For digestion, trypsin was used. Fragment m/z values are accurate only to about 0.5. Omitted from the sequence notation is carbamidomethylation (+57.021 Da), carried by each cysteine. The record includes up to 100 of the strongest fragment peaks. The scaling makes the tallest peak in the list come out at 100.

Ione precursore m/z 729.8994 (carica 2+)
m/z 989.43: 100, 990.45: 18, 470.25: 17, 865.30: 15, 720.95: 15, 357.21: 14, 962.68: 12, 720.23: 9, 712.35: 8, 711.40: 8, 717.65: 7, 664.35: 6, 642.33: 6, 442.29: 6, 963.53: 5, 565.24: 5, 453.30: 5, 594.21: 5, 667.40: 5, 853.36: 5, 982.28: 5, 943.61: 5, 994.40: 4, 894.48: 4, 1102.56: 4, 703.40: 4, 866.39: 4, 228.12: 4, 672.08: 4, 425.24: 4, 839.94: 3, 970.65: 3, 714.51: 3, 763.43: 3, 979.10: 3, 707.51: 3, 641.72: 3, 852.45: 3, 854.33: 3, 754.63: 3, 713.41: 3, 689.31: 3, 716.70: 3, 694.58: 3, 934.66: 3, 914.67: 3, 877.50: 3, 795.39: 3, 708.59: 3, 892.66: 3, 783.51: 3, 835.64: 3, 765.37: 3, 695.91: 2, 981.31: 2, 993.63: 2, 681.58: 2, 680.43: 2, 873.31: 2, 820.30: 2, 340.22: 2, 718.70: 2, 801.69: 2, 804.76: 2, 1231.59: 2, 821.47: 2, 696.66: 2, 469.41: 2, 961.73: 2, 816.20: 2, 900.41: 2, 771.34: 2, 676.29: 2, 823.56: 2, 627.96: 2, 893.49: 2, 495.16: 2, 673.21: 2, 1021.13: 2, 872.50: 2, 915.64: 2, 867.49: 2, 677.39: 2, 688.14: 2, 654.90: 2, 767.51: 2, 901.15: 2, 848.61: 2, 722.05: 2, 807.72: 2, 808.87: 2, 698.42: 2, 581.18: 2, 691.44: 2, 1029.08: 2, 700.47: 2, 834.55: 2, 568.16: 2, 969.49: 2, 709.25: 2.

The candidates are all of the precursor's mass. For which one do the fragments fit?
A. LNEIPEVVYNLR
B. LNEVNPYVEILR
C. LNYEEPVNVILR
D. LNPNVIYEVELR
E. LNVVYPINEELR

Answer: A
b and y ions matched: 15 for A, 6 for B, 6 for C, 6 for D and 3 for E.

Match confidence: confident, 99%
Peak labels: {"989.43": "y_8", "990.45": "y_8 iso1", "470.25": "b_4", "720.95": "prec-H2O^2+", "357.21": "b_3", "664.35": "y_5", "442.29": "a_4", "565.24": "y_4", "453.30": "b_4-NH3", "894.48": "b_8", "1102.56": "y_9", "228.12": "b_2", "763.43": "y_6", "877.50": "b_8-NH3", "795.39": "b_7", "340.22": "b_3-NH3", "1231.59": "y_10"}